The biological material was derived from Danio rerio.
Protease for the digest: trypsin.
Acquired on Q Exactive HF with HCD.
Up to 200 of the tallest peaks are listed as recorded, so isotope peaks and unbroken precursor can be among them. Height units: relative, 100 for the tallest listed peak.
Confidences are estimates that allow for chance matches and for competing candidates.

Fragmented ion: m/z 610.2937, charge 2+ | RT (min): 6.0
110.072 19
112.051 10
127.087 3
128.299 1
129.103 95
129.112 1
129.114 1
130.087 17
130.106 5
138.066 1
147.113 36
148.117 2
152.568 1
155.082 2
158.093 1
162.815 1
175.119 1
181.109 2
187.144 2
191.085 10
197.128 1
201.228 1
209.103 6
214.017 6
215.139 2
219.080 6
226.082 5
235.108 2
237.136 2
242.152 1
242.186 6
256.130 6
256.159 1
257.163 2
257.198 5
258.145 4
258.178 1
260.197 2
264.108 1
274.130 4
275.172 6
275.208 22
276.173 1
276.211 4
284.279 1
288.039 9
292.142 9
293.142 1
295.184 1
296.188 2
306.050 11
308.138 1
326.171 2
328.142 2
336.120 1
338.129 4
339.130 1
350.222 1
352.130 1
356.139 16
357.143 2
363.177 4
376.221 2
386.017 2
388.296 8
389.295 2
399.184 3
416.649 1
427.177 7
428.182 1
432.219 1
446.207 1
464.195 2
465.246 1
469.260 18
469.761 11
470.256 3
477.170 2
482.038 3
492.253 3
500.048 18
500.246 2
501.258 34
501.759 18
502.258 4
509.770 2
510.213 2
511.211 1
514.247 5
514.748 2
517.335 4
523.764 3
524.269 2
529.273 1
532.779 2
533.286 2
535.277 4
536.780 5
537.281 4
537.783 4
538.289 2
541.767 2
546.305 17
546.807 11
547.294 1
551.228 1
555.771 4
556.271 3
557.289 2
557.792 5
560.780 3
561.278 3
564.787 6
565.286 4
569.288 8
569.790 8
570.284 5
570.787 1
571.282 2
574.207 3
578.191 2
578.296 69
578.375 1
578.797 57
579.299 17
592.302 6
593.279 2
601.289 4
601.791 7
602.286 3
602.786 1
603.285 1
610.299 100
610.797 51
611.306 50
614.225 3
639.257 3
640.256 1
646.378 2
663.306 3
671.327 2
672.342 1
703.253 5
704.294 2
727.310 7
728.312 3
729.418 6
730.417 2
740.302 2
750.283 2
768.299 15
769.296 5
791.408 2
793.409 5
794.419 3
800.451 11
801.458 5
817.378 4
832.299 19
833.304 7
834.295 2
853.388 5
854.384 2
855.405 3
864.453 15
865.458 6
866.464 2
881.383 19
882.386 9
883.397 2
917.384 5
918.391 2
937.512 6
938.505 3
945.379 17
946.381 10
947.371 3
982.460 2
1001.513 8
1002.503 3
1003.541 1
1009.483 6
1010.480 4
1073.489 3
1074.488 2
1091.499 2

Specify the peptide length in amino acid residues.
A total of 10 residues.

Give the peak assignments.
y1 147.113; y2 275.208; y3 388.296; y4 517.335; y5 646.378; y6 793.409; y7 864.453; y8 1001.513; y8 2+ 501.258; y9 2+ 536.780; b2 219.080; b3 356.139; b4 427.177; b5 574.207; b6 703.253; b6 2+ 352.130; b7 832.299; b7 2+ 416.649; b8 945.379; b9 1073.489; y1-H2O 129.103; y1-NH3 130.087; y2-H2O 257.198; y2-NH3 258.178; y6-CH4SO 729.418; y7-CH4SO 800.451; y8-CH4SO 937.512; y8-CH4SO 2+ 469.260; y8-H2O 2+ 492.253; b2-CH4SO 155.082; b3-CH4SO 292.142; b3-H2O 338.129; b4-CH4SO 363.177; b5-CH4SO 510.213; b6-CH4SO 639.257; b7-CH4SO 768.299; b8-CH4SO 881.383; b8-H2O 2+ 464.195; b9-CH4SO 1009.483; a2 191.085; a3 328.142; a4 399.184; a8 917.384; precursor-CH4SO 2+ 578.296; precursor-H2O 2+ 601.289; precursor-NH3 2+ 601.791; precursor 2+ 610.299; Imm-H 110.072; y1 isotope 148.117; y2 isotope 276.211; b3-CH4SO isotope 293.142; b3-H2O isotope 339.130; b3 isotope 357.143; b4 isotope 428.182; y8-CH4SO 2+ isotope 469.761; y8 2+ isotope 501.759; y8 2+ 2nd isotope 502.258; y9 2+ isotope 537.281; y9 2+ 2nd isotope 537.783; y9 2+ 3rd isotope 538.289; precursor-CH4SO 2+ isotope 578.797; precursor-CH4SO 2+ 2nd isotope 579.299; precursor 2+ isotope 610.797; b6-CH4SO isotope 640.256; y6-CH4SO isotope 730.417; b7-CH4SO isotope 769.296; y7-CH4SO isotope 801.458; b7 isotope 833.304; y7 isotope 865.458; y7 2nd isotope 866.464; b8-CH4SO isotope 882.386; a8 isotope 918.391; b8 isotope 946.381; b9-CH4SO isotope 1010.480; b9 isotope 1074.488

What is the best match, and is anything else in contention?
M[+15.9949]AHAM[+15.9949]EEIKK - very strong, 99%

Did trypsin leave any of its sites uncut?
1, namely after K9.

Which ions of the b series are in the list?
b2, b3, b4, b5, b6, b7, b8 and b9.

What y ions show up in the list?
y1, y2, y3, y4, y5, y6, y7, y8 and y9.